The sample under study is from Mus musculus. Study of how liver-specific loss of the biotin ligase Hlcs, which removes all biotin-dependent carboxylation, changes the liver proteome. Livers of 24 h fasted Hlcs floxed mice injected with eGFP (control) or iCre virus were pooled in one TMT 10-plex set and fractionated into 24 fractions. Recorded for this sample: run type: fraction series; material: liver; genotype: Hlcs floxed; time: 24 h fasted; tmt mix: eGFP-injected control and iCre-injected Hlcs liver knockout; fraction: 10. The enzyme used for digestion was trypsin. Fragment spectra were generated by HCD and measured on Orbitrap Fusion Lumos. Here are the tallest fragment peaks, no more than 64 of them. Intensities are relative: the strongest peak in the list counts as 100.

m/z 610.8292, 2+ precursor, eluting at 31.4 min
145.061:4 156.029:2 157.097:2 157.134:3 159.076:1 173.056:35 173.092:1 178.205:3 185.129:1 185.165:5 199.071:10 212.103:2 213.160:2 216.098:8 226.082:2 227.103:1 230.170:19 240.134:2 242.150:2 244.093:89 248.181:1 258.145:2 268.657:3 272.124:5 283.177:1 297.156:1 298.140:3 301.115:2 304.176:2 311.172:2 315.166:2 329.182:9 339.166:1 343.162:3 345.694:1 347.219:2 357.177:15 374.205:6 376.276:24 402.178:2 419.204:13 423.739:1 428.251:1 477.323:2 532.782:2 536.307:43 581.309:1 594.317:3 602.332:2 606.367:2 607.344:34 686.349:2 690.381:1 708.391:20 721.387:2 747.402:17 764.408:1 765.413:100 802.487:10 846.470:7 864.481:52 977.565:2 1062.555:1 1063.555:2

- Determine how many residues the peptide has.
  It contains 10 residues.

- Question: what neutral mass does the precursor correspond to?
  First m/z − 1.00728, then × 2: 1219.644 Da.

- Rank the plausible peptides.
  DGAIVGTAC[Carbamidomethyl]K[TMT6plex]
Confidence: 99%
Also possible: none

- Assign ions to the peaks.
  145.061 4 a(2)
156.029 2 n/a
157.097 2 int(VG)
157.134 3 int(AI-CO)
159.076 1 int(GT)
173.056 35 b(2)
173.092 1 int(TA)
178.205 3 n/a
185.129 1 int(AI)
185.165 5 int(IV-CO)
199.071 10 n/a
212.103 2 n/a
213.160 2 int(IV)
216.098 8 a(3)
226.082 2 b(3)-H2O
227.103 1 n/a
230.170 19 cleaved tag
240.134 2 int(VGT-H2O)
242.150 2 int(GAI)
244.093 89 b(3)
248.181 1 n/a
258.145 2 int(VGT)
268.657 3 n/a
272.124 5 n/a
283.177 1 n/a
297.156 1 n/a
298.140 3 n/a
301.115 2 n/a
304.176 2 n/a
311.172 2 n/a
315.166 2 n/a
329.182 9 a(4)
339.166 1 b(4)-H2O
343.162 3 n/a
345.694 1 n/a
347.219 2 n/a
357.177 15 b(4)
374.205 6 y(5)-H2O²⁺
376.276 24 y(1)
402.178 2 n/a
419.204 13 n/a
423.739 1 y(6)-H2O²⁺
428.251 1 n/a
477.323 2 n/a
532.782 2 n/a
536.307 43 y(2)
581.309 1 n/a
594.317 3 n/a
602.332 2 n/a
606.367 2 n/a
607.344 34 y(3)
686.349 2 n/a
690.381 1 y(4)-H2O
708.391 20 y(4)
721.387 2 n/a
747.402 17 y(5)-H2O
764.408 1 n/a
765.413 100 y(5)
802.487 10 n/a
846.470 7 y(6)-H2O
864.481 52 y(6)
977.565 2 y(7)
1062.555 1 n/a
1063.555 2 n/a

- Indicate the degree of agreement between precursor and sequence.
  Theoretical m/z = 610.8290, thus error = +0.4 ppm.

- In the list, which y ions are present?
  y1, y2, y3, y4, y5, y6 and y7.

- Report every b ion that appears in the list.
  b2, b3 and b4.

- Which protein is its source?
  Coronin-7 (Coro7, Q9D2V7), residues 179 to 188; the same sequence is also encoded elsewhere (other genes: 1).